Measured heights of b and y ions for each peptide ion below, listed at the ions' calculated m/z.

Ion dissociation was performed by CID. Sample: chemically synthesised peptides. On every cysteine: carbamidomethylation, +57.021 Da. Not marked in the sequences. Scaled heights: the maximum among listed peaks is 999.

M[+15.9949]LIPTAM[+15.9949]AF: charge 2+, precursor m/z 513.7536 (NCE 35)
166.09 150 "y1"
237.12 99 "y2"
261.13 159 "b2"
374.21 684 "b3"
384.16 70 "y3"
455.20 37 "y4"
471.26 31 "b4"
556.24 5 "y5"
572.31 17 "b5"
643.35 63 "b6"
653.30 999 "y6"
766.38 121 "y7"
790.38 164 "b7"
861.42 300 "b8"
879.46 13 "y8"

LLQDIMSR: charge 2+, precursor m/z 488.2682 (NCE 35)
175.12 66 "y1"
227.18 318 "b2"
262.15 190 "y2"
311.15 31 "y5 2+"
355.23 136 "b3"
375.18 410 "y6 2+"
393.19 258 "y3"
431.73 206 "y7 2+"
470.26 680 "b4"
506.28 86 "y4"
583.34 109 "b5"
621.30 385 "y5"
714.39 90 "b6"
749.36 999 "y6"
801.42 37 "b7"
862.45 36 "y7"

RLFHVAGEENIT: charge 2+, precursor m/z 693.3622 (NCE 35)
233.15 3 "y2"
270.19 5 "b2"
347.19 3 "y3"
391.23 4 "b7 2+"
417.26 25 "b3"
455.75 28 "b8 2+"
476.24 5 "y4"
485.24 2 "y9 2+"
520.27 50 "b9 2+"
554.32 49 "b4"
577.29 975 "b10 2+"
605.28 4 "y5"
615.31 8 "y11 2+"
633.83 999 "b11 2+"
653.39 129 "b5"
662.30 41 "y6"
724.43 95 "b6"
733.34 32 "y7"
781.45 17 "b7"
832.40 17 "y8"
910.49 52 "b8"
969.46 23 "y9"
1039.53 36 "b9"
1116.53 7 "y10"
1153.57 34 "b10"
1229.62 1 "y11"
1266.66 2 "b11"

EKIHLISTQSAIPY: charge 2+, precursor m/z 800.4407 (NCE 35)
258.14 1 "b2"
279.13 377 "y2"
371.23 7 "b3"
392.22 22 "y3"
411.25 2 "b7 2+"
463.26 1 "y4"
508.29 12 "b4"
550.29 4 "y5"
569.32 7 "b10 2+"
604.84 68 "b11 2+"
615.33 1 "y11 2+"
621.37 28 "b5"
661.38 227 "b12 2+"
678.35 5 "y6"
709.90 53 "b13 2+"
734.46 95 "b6"
779.39 10 "y7"
821.49 13 "b7"
866.43 14 "y8"
922.54 10 "b8"
979.51 10 "y9"
1050.59 20 "b9"
1092.59 6 "y10"
1137.63 7 "b10"
1208.66 50 "b11"
1229.65 8 "y11"
1321.75 999 "b12"
1342.74 4 "y12"
1418.80 2 "b13"